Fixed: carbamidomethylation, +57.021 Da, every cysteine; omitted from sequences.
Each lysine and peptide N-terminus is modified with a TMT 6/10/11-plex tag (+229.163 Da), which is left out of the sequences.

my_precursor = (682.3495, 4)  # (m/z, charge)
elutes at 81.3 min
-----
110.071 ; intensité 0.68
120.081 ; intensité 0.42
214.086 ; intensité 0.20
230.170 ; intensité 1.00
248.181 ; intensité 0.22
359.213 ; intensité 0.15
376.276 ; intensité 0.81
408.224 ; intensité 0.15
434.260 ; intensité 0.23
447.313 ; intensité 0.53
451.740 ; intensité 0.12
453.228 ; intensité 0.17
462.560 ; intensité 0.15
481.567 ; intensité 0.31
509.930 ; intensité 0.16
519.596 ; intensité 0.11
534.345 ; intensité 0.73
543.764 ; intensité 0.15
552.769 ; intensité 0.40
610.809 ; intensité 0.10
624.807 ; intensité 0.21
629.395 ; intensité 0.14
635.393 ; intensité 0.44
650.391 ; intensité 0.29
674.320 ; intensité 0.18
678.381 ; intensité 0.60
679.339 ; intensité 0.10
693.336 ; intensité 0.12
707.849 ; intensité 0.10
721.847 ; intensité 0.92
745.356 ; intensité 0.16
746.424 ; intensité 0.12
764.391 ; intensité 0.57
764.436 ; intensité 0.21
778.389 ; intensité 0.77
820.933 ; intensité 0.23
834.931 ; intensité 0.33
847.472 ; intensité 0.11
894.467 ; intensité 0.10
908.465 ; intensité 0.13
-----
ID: EEGEAFAREHGLIFM(ox)ETSAK [confident]
Calculated monoisotopic mass: 2725.3787 Da
Mass error: -3.6 ppm
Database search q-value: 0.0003
Neutral mass: 2725.369 Da
Stretches of unproven order: E2-E4, F6-E9
Fragment annotation:
ion	m/z
Imm-H	110.071
Imm-F	120.081
cleaved tag	230.170
b1	359.213
y1	376.276
y2	447.313
b10+++	462.560
b11+++	481.567
y3	534.345
b9++	624.807
y4	635.393
b4	674.320
b10++	693.336
b11++	721.847
b5	745.356
y5-H2O	746.424
y5	764.436
b12++	778.389
b13++	834.931
y6-CH4SO	847.472
b14++	908.465

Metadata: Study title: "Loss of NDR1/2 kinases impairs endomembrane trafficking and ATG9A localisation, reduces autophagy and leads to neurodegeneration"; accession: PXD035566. The material is from Mus musculus. Experimental condition: strain: C57BL/6J background; material: hippocampus; time: postnatal day 20; extract: total proteome (phospho-enrichment flow-through), high-pH reversed-phase fraction; tmt mix: 5 control and 5 Ndr1/2 double knockout hippocampi; fraction: high-pH fraction 4. The digestion used trypsin. Spectra were acquired by HCD fragmentation; the instrument was Orbitrap Eclipse.